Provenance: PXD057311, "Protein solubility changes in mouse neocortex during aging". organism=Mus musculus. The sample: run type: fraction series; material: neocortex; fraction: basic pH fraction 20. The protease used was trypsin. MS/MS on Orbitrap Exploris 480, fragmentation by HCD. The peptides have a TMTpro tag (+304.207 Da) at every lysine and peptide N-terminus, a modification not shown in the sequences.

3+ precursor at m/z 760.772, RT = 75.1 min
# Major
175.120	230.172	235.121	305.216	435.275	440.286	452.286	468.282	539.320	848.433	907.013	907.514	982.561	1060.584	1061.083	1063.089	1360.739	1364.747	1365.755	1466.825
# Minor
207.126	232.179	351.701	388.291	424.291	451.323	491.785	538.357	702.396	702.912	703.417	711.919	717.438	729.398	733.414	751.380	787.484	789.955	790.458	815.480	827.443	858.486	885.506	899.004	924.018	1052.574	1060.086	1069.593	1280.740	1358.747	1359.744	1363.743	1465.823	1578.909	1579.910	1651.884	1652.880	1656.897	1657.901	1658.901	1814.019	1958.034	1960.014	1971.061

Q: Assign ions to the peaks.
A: y1 175.120; y3 435.275; y7 751.380; y8 848.433; y9 1280.740; y11 1465.823; y11²⁺ 733.414; y12 1578.909; y12²⁺ 789.955; y13²⁺ 858.486; y14²⁺ 907.013; b1 468.282; b3 702.396; b3²⁺ 351.701; b4 815.480; a1 440.286; a4 787.484; tag ion 305.216; y12²⁺ 13C 790.458; y14²⁺ 13C 907.514; y11 13C 1466.825; y12 13C 1579.910

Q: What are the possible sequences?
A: YPHLGQKPGGSDFLR
Confidence: very high